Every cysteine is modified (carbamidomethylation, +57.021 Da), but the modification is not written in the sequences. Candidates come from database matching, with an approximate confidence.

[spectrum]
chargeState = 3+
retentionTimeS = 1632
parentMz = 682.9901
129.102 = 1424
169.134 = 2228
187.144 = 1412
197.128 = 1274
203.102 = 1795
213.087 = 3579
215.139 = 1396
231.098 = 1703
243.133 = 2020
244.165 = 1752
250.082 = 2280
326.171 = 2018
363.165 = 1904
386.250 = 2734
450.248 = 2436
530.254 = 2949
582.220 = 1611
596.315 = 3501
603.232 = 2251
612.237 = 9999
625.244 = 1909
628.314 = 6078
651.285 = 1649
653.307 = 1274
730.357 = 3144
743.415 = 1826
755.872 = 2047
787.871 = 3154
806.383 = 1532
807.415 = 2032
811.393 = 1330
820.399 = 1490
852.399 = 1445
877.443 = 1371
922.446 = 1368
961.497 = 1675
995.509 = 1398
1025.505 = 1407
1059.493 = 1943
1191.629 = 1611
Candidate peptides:
1) ETLEDGFPVHDGKGDM[Oxidation]RK: 99%
Mods: oxidation on M16; Cleavages seen: 9 of 17; Protein match: Heme oxygenase 2 (HMOX2, P30519); Protein positions: 247-264; Species: Homo sapiens; Precursor neutral mass: 2045.948 Da
What each peak is:
129.10 → y1-H2O
203.10 → a2
213.09 → b2-H2O
231.10 → b2
326.17 → b3-H2O
386.25 → y3-CH4SO
450.25 → y3
530.25 → y9 2+
596.32 → y11-CH4SO 2+
628.31 → y11 2+
730.36 → y13 2+
743.42 → y7-CH4SO
755.87 → y14-CH4SO 2+
787.87 → y14 2+
807.42 → y7
820.40 → y15-CH4SO 2+
852.40 → y15 2+
922.45 → y8
1059.49 → y9
1191.63 → y11-CH4SO

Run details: Species of origin: Homo sapiens. Sample conditions: clinical group: histologically normal; time: fetal; material: ovary; extract: basic reversed-phase peptide fractionation; method: basic reversed-phase fractionation, LTQ Orbitrap Elite; fraction: 19. Proteolysis was carried out with trypsin. Fragment ions were generated by HCD.